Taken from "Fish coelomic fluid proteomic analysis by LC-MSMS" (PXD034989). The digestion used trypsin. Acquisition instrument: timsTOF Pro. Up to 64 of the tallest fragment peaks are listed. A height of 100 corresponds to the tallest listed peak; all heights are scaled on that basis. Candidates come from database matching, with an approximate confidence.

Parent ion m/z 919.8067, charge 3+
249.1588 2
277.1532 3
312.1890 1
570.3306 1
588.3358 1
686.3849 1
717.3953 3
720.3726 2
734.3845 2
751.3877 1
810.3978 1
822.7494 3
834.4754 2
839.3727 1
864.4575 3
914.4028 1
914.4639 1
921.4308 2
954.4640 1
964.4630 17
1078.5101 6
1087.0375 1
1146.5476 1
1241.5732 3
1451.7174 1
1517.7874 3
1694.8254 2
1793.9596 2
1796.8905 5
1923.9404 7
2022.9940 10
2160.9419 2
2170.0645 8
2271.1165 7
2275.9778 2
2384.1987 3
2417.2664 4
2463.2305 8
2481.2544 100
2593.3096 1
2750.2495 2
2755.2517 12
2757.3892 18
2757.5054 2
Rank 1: YLPLTFVQTDKPIYNPGQM(ox)VNFR (very strong, 99%)
Modified residues: oxidation on M19; Formula: C128H193N31O35S; Calculated mass: 2756.3996 Da; Mass error: -0.5 ppm; Observed mass: 2756.398 Da
Annotated peaks:
a2	249.1588
b2	277.1532
int. PLT	312.1890
b5-18	570.3306
b5	588.3358
int. PLTFVQ	686.3849
b6-18	717.3953
y6	810.3978
b7	834.4754
y8	964.4630
y9	1078.5101
y10	1241.5732
y12	1451.7174
y14	1694.8254
b15	1793.9596
y16	1923.9404
y17	2022.9940
y18	2170.0645
y19	2271.1165
y20	2384.1987
y21-64	2417.2664
y21-18	2463.2305
y21	2481.2544
precursor	2757.3892